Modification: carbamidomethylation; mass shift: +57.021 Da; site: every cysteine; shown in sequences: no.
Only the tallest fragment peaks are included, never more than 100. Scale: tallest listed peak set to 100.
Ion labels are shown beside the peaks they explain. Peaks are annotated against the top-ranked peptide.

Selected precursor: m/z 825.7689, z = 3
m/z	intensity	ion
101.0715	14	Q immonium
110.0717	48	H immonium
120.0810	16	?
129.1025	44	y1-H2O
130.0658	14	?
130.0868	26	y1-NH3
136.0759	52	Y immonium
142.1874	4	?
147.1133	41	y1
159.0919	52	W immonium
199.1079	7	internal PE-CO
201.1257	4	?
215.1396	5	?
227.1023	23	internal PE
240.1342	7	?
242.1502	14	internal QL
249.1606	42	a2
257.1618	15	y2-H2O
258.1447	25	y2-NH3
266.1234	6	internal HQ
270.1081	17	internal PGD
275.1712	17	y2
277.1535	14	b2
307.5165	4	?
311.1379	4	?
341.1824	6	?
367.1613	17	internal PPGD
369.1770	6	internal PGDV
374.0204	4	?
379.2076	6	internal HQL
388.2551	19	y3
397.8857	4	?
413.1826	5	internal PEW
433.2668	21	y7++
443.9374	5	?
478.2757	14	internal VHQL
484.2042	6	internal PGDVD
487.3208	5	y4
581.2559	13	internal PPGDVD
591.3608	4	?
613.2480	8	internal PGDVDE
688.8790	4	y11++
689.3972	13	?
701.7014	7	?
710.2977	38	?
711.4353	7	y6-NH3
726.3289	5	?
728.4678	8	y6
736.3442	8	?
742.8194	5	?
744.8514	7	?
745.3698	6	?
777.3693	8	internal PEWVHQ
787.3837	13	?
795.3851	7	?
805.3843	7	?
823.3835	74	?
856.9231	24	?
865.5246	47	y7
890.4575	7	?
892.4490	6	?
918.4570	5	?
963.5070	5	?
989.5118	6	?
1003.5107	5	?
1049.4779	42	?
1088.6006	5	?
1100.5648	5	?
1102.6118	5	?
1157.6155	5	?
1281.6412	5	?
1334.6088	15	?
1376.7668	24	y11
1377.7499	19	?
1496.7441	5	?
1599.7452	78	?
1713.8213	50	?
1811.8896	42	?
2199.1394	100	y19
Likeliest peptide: LYPPGDVDEIPEWVHQLVIQK - very likely
Mods: none
Chemical formula: C116H175N27O33
Monoisotopic mass: 2474.2846 Da
Mass error: +0.1 ppm
Share of listed intensity explained: 56%
Measured neutral mass: 2474.285 Da
Order not fixed by the main ion series: L1-Y2, P3-I10, P11-V14, Q16-L17

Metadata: The material is from Homo sapiens. Sample details: strain: MCF7; material: whole cell lysate; extract: affinity pull-down on immobilised UNC0965 (biotinylated UNC0638). Protease: trypsin. Analysis was carried out on Q Exactive. Charge deconvolution was applied to those fragments whose charge was readable.